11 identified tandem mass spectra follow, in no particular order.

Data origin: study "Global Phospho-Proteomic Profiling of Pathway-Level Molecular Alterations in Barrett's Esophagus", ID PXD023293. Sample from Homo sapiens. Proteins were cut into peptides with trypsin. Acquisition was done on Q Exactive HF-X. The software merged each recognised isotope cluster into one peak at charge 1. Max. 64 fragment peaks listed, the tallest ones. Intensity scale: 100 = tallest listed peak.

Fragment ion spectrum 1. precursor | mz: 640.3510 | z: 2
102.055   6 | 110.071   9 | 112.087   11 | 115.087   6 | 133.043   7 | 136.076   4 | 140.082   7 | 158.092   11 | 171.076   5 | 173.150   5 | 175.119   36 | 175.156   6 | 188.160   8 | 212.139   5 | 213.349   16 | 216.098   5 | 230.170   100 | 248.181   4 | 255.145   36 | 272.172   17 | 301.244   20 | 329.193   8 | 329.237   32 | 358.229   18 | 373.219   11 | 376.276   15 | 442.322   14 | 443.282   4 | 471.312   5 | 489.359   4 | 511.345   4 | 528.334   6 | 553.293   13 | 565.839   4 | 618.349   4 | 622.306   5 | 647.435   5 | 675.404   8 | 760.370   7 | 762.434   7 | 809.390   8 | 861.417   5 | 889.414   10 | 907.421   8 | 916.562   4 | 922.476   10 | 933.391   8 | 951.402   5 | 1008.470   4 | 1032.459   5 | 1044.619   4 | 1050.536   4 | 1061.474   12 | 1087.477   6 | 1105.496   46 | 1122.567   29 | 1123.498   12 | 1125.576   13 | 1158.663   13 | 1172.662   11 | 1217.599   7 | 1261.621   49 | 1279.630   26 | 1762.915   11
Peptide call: (tmt)-QLGFSQSQR, probability 90%
Molecular formula: C52[13C]4H91N16[15N]O17
Share of listed intensity explained: 27%
Bond coverage: 6 of 8
Protein: Filaggrin (FLG, P20930)
Measured neutral mass: 1278.687 Da
Fragment matches: 175.119 y1 +R; 809.390 y7; 922.476 y8 +L; 358.229 b1 +(tmt)-Q; 471.312 b2 +L; 528.334 b3 +G; 675.404 b4 +F; 762.434 b5 +S; 158.092 y1-NH3; 112.087 imm R-NH3; 230.170 whole tag

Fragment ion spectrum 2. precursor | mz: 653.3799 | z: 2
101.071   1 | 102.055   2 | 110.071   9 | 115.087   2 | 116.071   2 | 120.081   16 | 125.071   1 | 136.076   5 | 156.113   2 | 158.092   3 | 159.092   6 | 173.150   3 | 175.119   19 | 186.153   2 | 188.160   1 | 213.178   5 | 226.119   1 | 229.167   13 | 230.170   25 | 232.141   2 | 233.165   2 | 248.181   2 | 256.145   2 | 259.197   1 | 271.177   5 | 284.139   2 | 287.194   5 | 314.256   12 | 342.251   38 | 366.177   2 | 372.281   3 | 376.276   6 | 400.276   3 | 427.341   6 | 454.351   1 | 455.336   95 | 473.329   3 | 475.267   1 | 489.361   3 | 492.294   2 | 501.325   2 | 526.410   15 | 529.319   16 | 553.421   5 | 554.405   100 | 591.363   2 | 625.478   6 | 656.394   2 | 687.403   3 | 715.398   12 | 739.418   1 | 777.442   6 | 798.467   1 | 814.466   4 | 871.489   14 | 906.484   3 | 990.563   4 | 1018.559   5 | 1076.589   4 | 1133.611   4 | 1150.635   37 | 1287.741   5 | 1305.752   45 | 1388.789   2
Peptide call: (tmt)-GLEWVGFIR, probability 99%
Molecular formula: C60[13C]4H97N14[15N]O14
Share of listed intensity explained: 34%
Bond coverage: 8 of 8
Protein: Immunoglobulin heavy variable 3-49 (IGHV3-49, A0A0A0MS15)
Measured neutral mass: 1304.745 Da
Fragment matches: 175.119 y1 +R; 492.294 y4 +GFI; 591.363 y5 +V; 777.442 y6 +W; 906.484 y7 +E; 287.194 b1 +(tmt)-G; 400.276 b2 +L; 529.319 b3 +E; 715.398 b4 +W; 814.466 b5 +V; 871.489 b6 +G; 1018.559 b7 +F; 158.092 y1-NH3; 271.177 y2-NH3; 475.267 y4-NH3; 259.197 a1; 372.281 a2; 501.325 a3; 687.403 a4; 990.563 a7; 1305.752 prec; 102.055 imm E; 120.081 imm F; 159.092 imm W; 230.170 whole tag

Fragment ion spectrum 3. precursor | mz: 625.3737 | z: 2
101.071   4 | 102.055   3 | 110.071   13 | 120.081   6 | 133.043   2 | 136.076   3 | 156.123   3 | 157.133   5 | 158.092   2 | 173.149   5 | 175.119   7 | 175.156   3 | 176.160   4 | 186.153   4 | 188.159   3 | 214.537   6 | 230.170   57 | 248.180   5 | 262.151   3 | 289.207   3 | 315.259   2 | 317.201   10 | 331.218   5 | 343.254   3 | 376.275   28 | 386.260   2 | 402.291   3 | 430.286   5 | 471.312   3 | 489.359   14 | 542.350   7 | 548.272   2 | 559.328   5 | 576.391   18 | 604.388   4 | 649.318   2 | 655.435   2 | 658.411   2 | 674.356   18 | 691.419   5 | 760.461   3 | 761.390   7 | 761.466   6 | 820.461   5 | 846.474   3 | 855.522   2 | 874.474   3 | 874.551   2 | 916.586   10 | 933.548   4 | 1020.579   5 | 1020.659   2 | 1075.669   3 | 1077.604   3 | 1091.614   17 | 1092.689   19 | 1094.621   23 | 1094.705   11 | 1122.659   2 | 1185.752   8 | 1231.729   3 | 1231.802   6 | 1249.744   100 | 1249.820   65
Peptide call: (tmt)-SIEDSIK(tmt), probability 99%
Molecular formula: C49[13C]8H98N10[15N]2O18
Share of listed intensity explained: 49%
Bond coverage: 6 of 6
Measured neutral mass: 1248.733 Da
Fragment matches: 376.275 y1 +K(tmt); 489.359 y2 +I; 576.391 y3 +S; 691.419 y4 +D; 820.461 y5 +E; 933.548 y6 +I; 317.201 b1 +(tmt)-S; 430.286 b2 +I; 559.328 b3 +E; 674.356 b4 +D; 761.390 b5 +S; 874.474 b6 +I; 289.207 a1; 402.291 a2; 846.474 a6; 1249.744 prec; 102.055 imm E; 230.170 whole tag

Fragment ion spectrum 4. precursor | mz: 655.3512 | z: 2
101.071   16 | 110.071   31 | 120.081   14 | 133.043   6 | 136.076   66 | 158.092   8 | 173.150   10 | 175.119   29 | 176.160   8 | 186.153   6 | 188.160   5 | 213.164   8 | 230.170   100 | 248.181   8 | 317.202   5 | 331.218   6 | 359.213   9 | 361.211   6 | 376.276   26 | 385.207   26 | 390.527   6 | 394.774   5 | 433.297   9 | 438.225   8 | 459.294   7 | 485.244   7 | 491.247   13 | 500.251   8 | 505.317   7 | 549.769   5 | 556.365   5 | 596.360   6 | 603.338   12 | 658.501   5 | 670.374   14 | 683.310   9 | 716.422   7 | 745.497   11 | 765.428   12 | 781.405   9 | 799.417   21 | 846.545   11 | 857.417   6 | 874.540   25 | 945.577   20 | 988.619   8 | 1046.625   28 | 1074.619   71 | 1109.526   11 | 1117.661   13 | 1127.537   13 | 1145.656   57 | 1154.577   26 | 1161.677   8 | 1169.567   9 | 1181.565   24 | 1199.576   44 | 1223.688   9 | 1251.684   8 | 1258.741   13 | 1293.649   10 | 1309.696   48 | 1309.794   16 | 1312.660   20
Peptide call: (tmt)-EADAATSFLR, probability 90%
Molecular formula: C54[13C]4H93N14[15N]O19
Share of listed intensity explained: 21%
Bond coverage: 3 of 9
Protein: Ankyrin-1 (ANK1, P16157)
Measured neutral mass: 1308.688 Da
Fragment matches: 175.119 y1 +R; 765.428 y7; 359.213 b1 +(tmt)-E; 158.092 y1-NH3; 857.417 b7-H2O; 331.218 a1; 1309.696 prec; 120.081 imm F; 230.170 whole tag

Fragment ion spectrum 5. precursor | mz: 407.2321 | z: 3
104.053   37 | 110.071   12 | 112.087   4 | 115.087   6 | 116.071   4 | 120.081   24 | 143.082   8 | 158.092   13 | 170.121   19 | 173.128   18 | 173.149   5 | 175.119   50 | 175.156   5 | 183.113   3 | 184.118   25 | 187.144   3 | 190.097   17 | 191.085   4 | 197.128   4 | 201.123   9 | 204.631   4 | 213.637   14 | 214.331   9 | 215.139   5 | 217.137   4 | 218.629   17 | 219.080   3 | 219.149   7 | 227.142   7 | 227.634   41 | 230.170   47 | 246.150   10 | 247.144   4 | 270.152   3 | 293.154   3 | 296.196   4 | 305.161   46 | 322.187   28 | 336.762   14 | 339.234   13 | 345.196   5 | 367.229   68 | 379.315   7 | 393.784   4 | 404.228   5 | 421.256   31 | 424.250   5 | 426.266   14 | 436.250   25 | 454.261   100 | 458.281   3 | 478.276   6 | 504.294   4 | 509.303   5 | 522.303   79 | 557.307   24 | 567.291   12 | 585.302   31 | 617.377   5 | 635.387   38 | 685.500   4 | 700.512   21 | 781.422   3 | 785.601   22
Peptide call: (tmt)-HSMLTVFR, probability 99%
Molecular formula: C52[13C]4H91N14[15N]O13S
Share of listed intensity explained: 80%
Bond coverage: 7 of 7
Protein: 1-acyl-sn-glycerol-3-phosphate acyltransferase alpha (AGPAT1, Q99943)
Measured neutral mass: 1218.674 Da
Fragment matches: 175.119 y1 +R; 322.187 y2 +F; 421.256 y3 +V; 522.303 y4 +T; 635.387 y5 +L; 367.229 b1 +(tmt)-H; 184.118 b1++; 454.261 b2 +S; 227.634 b2++; 585.302 b3 +M; 293.154 b3++; 158.092 y1-NH3; 305.161 y2-NH3; 404.228 y3-NH3; 504.294 y4-H2O; 617.377 y5-H2O; 436.250 b2-H2O; 218.629 b2-H2O++; 567.291 b3-H2O; 781.422 b5-H2O; 339.234 a1; 426.266 a2; 557.307 a3; 173.128 internal TV-CO; 183.113 internal TV-H2O; 187.144 internal LT-CO; 191.085 internal SM-CO; 197.128 internal LT-H2O; 201.123 internal TV; 215.139 internal LT; 219.080 internal SM; 219.149 internal VF-CO; 247.144 internal VF; 104.053 imm M; 110.071 imm H; 112.087 imm R-NH3; 120.081 imm F; 230.170 whole tag

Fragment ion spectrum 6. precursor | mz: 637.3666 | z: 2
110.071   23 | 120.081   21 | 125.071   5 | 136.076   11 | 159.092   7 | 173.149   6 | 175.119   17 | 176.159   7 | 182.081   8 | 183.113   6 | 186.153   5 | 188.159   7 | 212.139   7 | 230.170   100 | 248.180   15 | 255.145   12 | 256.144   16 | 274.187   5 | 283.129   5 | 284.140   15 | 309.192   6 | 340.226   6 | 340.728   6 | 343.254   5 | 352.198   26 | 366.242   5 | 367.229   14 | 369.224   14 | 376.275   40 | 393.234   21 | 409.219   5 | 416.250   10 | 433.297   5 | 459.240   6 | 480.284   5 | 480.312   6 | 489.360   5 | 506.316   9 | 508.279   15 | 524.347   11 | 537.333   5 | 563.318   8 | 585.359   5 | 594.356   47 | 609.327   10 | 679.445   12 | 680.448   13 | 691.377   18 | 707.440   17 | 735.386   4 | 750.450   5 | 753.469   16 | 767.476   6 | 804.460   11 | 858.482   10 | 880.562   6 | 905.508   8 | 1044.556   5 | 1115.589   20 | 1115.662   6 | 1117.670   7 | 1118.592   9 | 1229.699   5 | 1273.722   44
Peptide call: (tmt)-WFQLTPPR, probability 95%
Molecular formula: C59[13C]4H93N14[15N]O13
Share of listed intensity explained: 38%
Bond coverage: 6 of 7
Protein: Polyunsaturated fatty acid lipoxygenase ALOX15B (ALOX15B, O15296)
Measured neutral mass: 1272.719 Da
Fragment matches: 175.119 y1 +R; 369.224 y3 +PP; 858.482 y7; 416.250 b1 +(tmt)-W; 563.318 b2 +F; 691.377 b3 +Q; 804.460 b4 +L; 905.508 b5 +T; 255.145 y2-NH3; 352.198 y3-NH3; 1273.722 prec; 120.081 imm F; 159.092 imm W; 230.170 whole tag

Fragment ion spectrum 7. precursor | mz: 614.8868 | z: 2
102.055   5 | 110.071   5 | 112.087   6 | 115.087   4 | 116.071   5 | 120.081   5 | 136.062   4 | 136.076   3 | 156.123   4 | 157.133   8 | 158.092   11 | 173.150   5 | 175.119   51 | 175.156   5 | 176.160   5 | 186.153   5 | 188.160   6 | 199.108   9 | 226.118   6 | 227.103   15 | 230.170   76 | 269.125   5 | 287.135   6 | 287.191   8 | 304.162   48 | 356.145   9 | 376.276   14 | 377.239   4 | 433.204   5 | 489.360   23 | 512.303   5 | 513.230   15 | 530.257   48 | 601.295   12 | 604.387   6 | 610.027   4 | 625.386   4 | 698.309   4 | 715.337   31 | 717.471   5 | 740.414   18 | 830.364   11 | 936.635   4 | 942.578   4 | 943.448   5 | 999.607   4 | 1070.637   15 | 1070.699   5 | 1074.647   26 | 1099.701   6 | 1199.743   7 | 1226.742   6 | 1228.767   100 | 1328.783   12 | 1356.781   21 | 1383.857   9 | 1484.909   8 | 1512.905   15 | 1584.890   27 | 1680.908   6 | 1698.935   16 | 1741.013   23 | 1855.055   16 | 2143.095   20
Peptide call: (tmt)-GPQIDIK(tmt), probability 90%
Molecular formula: C50[13C]8H99N11[15N]2O15
Share of listed intensity explained: 30%
Bond coverage: 5 of 6
Protein: Protein AHNAK2 (AHNAK2, Q8IVF2)
Measured neutral mass: 1227.759 Da
Fragment matches: 376.276 y1 +K(tmt); 489.360 y2 +I; 604.387 y3 +D; 717.471 y4 +I; 942.578 y6 +PQ; 287.191 b1 +(tmt)-G; 512.303 b3 +PQ; 625.386 b4 +I; 740.414 b5 +D; 1228.767 prec; 230.170 whole tag

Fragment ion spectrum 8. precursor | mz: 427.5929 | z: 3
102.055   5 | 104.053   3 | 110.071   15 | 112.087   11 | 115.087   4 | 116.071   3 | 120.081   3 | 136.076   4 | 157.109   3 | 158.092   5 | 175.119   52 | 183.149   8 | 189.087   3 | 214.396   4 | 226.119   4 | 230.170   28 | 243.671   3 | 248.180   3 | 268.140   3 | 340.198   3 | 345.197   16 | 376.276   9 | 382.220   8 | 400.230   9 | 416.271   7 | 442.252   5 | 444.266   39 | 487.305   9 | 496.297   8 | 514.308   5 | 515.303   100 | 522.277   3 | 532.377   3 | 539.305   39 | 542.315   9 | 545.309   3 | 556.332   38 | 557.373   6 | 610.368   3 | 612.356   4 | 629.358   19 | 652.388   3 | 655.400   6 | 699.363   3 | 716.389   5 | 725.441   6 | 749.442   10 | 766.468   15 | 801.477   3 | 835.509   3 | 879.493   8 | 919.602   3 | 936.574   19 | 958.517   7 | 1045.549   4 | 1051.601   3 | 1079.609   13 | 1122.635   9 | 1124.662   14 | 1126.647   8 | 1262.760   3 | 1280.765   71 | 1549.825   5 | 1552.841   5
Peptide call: (tmt)-DVAPLPQRR, probability 99%
Molecular formula: C53[13C]4H98N17[15N]O15
Share of listed intensity explained: 67%
Bond coverage: 6 of 8
Protein: Envoplakin (EVPL, Q92817)
Measured neutral mass: 1279.757 Da
Fragment matches: 175.119 y1 +R; 556.332 y4 +PQR; 766.468 y6 +PL; 936.574 y8 +VA; 345.197 b1 +(tmt)-D; 444.266 b2 +V; 515.303 b3 +A; 612.356 b4 +P; 725.441 b5 +L; 157.109 y1-H2O; 158.092 y1-NH3; 442.252 y3-NH3; 539.305 y4-NH3; 652.388 y5-NH3; 749.442 y6-NH3; 416.271 a2; 487.305 a3; 1280.765 prec; 226.119 internal PQ; 382.220 internal PQR; 112.087 imm R-NH3; 230.170 whole tag

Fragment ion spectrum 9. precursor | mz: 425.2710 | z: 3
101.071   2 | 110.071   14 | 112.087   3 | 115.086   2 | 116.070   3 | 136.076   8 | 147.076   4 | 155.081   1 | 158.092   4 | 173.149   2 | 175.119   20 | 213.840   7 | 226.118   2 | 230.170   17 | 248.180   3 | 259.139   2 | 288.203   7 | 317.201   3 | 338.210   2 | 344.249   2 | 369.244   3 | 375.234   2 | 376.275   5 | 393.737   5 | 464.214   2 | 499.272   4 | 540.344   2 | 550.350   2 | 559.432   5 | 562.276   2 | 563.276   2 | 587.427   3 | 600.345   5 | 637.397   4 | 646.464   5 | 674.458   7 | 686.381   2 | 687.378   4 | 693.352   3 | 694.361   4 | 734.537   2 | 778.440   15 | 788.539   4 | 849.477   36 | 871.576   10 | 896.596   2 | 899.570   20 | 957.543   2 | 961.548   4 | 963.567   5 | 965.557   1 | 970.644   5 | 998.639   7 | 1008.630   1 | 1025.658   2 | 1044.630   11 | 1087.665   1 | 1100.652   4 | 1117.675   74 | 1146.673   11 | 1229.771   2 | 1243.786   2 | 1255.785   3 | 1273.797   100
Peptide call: (tmt)-K(tmt)SPQVTR, probability 95%
Molecular formula: C50[13C]8H102N14[15N]2O15
Share of listed intensity explained: 44%
Bond coverage: 5 of 6
Protein: Serine/threonine-protein kinase VRK3 (VRK3, Q8IV63)
Measured neutral mass: 1272.791 Da
Fragment matches: 175.119 y1 +R; 375.234 y3 +VT; 600.345 y5 +PQ; 687.378 y6 +S; 587.427 b1 +(tmt)-K(tmt); 674.458 b2 +S; 899.570 b4 +PQ; 998.639 b5 +V; 550.350 b6++ +T; 158.092 y1-NH3; 259.139 y2-NH3; 559.432 a1; 646.464 a2; 871.576 a4; 970.644 a5; 1273.797 prec; 101.071 imm Q; 112.087 imm R-NH3; 230.170 whole tag

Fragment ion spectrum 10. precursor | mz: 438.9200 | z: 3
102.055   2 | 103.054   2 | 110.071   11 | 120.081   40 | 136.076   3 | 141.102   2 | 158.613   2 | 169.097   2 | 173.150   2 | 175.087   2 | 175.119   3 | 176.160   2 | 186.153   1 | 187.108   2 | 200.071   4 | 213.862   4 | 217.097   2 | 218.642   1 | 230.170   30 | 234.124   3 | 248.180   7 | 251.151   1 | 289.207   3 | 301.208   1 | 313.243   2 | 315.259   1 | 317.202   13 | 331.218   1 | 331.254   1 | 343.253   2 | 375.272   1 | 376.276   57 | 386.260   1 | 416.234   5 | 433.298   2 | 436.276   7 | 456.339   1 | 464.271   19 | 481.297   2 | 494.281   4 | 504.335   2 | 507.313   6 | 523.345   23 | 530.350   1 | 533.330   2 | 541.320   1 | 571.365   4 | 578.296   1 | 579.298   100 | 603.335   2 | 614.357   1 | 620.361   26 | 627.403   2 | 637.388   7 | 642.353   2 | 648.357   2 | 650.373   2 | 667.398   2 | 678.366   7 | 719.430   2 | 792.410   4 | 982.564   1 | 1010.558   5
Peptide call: (tmt)-SFDVNFK(tmt), probability 99%
Molecular formula: C56[13C]8H97N11[15N]2O16
Share of listed intensity explained: 74%
Bond coverage: 6 of 6
Protein: Epidermal retinol dehydrogenase 2 (SDR16C5, Q8N3Y7)
Measured neutral mass: 1313.738 Da
Fragment matches: 376.276 y1 +K(tmt); 523.345 y2 +F; 637.388 y3 +N; 317.202 b1 +(tmt)-S; 464.271 b2 +F; 579.298 b3 +D; 678.366 b4 +V; 792.410 b5 +N; 620.361 y3-NH3; 719.430 y4-NH3; 289.207 a1; 436.276 a2; 650.373 a4; 120.081 imm F; 230.170 whole tag

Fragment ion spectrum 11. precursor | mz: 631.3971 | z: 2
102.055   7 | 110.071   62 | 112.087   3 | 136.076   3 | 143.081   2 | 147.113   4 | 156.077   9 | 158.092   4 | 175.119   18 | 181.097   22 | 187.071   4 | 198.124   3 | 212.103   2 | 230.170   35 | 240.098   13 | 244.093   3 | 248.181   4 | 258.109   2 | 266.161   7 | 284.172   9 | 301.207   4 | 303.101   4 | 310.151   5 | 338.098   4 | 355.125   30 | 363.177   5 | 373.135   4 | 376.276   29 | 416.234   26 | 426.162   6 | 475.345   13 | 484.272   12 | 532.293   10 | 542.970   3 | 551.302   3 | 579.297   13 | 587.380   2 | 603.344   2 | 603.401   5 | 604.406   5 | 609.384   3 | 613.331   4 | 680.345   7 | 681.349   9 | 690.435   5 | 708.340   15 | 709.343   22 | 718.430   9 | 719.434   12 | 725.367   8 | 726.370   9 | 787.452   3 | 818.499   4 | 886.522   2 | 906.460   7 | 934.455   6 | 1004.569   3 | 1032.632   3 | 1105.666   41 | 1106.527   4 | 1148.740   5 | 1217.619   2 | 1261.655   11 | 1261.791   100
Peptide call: (ac)-ATK(tmt)GGTVK(tmt), probability 90%
Molecular formula: C50[13C]8H102N12[15N]2O16
Share of listed intensity explained: 28%
Bond coverage: 4 of 7
Protein: Annexin A4 (ANXA4, P09525)
Measured neutral mass: 1260.780 Da
Fragment matches: 376.276 y1 +K(tmt); 475.345 y2 +V; 690.435 y5 +GGT; 1148.740 y7 +TK(tmt); 787.452 b6; 886.522 b7 +V; 1261.791 prec; 230.170 whole tag